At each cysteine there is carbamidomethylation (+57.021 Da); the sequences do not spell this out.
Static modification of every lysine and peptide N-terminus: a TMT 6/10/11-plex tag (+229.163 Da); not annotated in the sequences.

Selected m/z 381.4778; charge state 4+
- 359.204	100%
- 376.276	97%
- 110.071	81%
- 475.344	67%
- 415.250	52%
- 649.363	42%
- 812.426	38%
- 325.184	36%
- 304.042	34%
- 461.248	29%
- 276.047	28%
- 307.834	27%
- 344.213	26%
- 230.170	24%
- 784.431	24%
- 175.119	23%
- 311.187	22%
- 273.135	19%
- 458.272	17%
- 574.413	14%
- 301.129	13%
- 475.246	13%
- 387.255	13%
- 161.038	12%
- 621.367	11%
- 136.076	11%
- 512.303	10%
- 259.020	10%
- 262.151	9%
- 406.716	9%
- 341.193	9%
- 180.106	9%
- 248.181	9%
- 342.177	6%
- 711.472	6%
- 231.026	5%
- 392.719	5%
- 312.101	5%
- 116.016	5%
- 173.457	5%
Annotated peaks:
  376.276 y1
  475.344 y2
  574.413 y3
  711.472 y4
  344.213 b1
  415.250 b2
  512.303 b3
  649.363 b4
  325.184 b4++
  812.426 b5
  406.716 b5++
  475.246 b6++
  387.255 a2
  621.367 a4
  784.431 a5
  273.135 internal HY-CO
  301.129 internal HY
  110.071 imm. H
  136.076 imm. Y
  230.170 cleaved tag
Top hit: NAPHYHVVK
How sure: very strong
Lower-ranked matches: -
Mods: only the fixed ones | Mass error: -0.1 ppm | Explained intensity: 62% | Bonds covered: 8 of 8 | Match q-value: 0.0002 | Protein: Armadillo repeat-containing protein 12 (ARMC12, Q5T9G4) | Residues: 263-271 | Protein's organism: Homo sapiens | Measured neutral mass: 1521.882 Da

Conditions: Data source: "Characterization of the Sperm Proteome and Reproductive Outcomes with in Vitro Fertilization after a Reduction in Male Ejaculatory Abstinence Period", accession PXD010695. Sample organism: Homo sapiens. Sample conditions: material: sperm from semen; clinical group: normal. Proteins were proteolysed with trypsin. The fragmentation method was HCD, and the measurements were made on Orbitrap Fusion.